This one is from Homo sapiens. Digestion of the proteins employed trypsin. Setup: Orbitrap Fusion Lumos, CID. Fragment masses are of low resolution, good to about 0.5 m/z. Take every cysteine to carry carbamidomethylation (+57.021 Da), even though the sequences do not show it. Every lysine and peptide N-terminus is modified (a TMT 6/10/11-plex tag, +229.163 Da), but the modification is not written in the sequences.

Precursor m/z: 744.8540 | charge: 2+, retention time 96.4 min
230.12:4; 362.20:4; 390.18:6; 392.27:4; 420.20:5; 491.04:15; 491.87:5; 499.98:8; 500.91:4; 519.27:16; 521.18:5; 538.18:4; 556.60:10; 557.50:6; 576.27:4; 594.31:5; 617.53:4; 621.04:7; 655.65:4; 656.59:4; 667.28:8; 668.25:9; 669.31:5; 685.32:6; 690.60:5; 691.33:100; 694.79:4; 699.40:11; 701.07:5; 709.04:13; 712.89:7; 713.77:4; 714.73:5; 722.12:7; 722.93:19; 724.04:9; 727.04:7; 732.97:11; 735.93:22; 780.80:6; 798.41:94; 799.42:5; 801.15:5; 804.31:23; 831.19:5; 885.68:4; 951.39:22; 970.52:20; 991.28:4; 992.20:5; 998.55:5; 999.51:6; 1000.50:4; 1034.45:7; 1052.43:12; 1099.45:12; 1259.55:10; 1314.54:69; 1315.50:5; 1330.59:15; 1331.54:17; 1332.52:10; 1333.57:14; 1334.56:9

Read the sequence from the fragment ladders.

Converting the precursor at m/z 744.8540 (2+) to neutral mass gives 1487.693 Da.

The y ladder begins at 19.018 (water plus a proton) and is read from the C-terminus:
y? 538.18: +519.16 = a gap that this step does not resolve
y? 685.32: +147.14 = F
y? 798.41: +113.09 = L/I
y? 970.52: +172.11 = a mass that would fit A + T, or D + G
y? 1099.45: +128.93 = E
Last y ion to whole peptide (MH+): 389.25 = C(+57.02) with the terminal +229.16

Start at 1.007 (a proton) and follow the b series from the N-terminus:
b1 390.18: +389.17 = C(+57.02) with the terminal +229.16
b2 519.27: +129.09 = E
b3 576.27: +57.00 = G
b4 691.33: +115.06 = D
b5 804.31: +112.98 = L/I
b6 951.39: +147.08 = F
b7 1052.43: +101.04 = T
b9 1314.54: +262.11 = a mass that would fit D + F, or D + M(+15.99), or M + M, or V + Y
From the last b ion to the whole peptide (MH+, less water): 156.15 = R

Putting the steps together: CEGDLFT(262.11 Da)R. This is not a full sequence. L = Leu or Ile.

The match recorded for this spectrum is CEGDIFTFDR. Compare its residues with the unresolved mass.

- FD: calculated 262.095, observed 262.11
The whole peptide comes to 1487.692 Da, against 1487.693 measured.

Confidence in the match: 0.99
Fragment assignments:
mz,ion
362.20,a1
390.18,b1
420.20,y3-NH3
519.27,b2
521.18,y4-NH3
538.18,y4
576.27,b3
667.28,y5-H2O
668.25,y5-NH3
685.32,y5
691.33,b4
735.93,parent-H2O^2
798.41,y6
799.42,y6 iso1
804.31,b5
951.39,b6
970.52,y8
1034.45,b7-H2O
1052.43,b7
1099.45,y9
1314.54,b9
1315.50,b9 iso1